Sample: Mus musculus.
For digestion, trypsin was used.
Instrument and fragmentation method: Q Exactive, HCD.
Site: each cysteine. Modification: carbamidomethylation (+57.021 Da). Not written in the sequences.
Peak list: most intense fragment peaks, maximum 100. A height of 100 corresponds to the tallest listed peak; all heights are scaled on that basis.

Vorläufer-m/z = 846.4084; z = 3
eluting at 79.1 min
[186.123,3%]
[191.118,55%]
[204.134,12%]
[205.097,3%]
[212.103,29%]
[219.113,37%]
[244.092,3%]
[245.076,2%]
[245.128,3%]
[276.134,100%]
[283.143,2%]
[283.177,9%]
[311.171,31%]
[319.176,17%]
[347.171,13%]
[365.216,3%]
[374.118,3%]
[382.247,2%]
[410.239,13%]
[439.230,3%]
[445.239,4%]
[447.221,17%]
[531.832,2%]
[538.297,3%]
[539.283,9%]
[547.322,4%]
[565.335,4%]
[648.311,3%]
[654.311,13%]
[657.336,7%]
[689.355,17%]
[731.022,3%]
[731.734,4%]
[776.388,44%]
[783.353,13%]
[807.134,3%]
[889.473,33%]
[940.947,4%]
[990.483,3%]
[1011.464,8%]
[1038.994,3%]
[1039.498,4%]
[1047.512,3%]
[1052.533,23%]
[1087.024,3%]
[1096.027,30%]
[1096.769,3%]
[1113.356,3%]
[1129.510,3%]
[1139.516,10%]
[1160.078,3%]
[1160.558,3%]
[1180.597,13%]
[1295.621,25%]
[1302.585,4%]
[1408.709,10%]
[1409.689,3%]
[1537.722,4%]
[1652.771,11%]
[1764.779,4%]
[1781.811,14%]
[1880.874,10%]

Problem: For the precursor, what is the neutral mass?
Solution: 2536.203 Da = 3 × (m/z − 1.00728).

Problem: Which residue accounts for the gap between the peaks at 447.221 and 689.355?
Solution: The interval measures 242.134 and matches lysine (K) with a diglycine remnant of ubiquitin, residue mass 242.138.

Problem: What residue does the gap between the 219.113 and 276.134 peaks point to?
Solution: Spacing 57.021 -> glycine (G), residue mass 57.021.

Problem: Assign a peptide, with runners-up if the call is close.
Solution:
1. AFGAPNVVEDEIDQYLSK(+114.04)QDGK (99%)

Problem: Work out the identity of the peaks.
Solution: 204.134 -> y(2) +GK | 447.221 -> y(4) +QD | 689.355 -> y(5) +K(+114.04) | 776.388 -> y(6) +S | 889.473 -> y(7) +L | 445.239 -> y(7)++ | 1052.533 -> y(8) +Y | 1180.597 -> y(9) +Q | 1295.621 -> y(10) +D | 648.311 -> y(10)++ | 1408.709 -> y(11) +I | 1652.771 -> y(13) +DE | 1781.811 -> y(14) +E | 1880.874 -> y(15) +V | 940.947 -> y(15)++ | 990.483 -> y(16)++ +V | 1047.512 -> y(17)++ +N | 1096.027 -> y(18)++ +P | 219.113 -> b(2) +AF | 276.134 -> b(3) +G | 347.171 -> b(4) +A | 657.336 -> b(7) +PNV | 1129.510 -> b(11) | 186.123 -> y(2)-H2O | 1764.779 -> y(14)-NH3 | 1038.994 -> y(17)-NH3++ | 1087.024 -> y(18)-H2O++ | 191.118 -> a(2) | 319.176 -> a(4) | 205.097 -> internal-FG | 212.103 -> internal-PN | 244.092 -> internal-DQ | 245.076 -> internal-ED | 311.171 -> internal-PNV | 374.118 -> internal-EDE | 410.239 -> internal-PNVV | 539.283 -> internal-PNVVE | 654.311 -> internal-PNVVED | 1039.498 -> y(17)-NH3++ isotope

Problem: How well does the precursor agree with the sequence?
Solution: The expected m/z is 846.4100, making the error -1.9 ppm.

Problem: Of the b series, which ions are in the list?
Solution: b2, b3, b4, b7 and b11.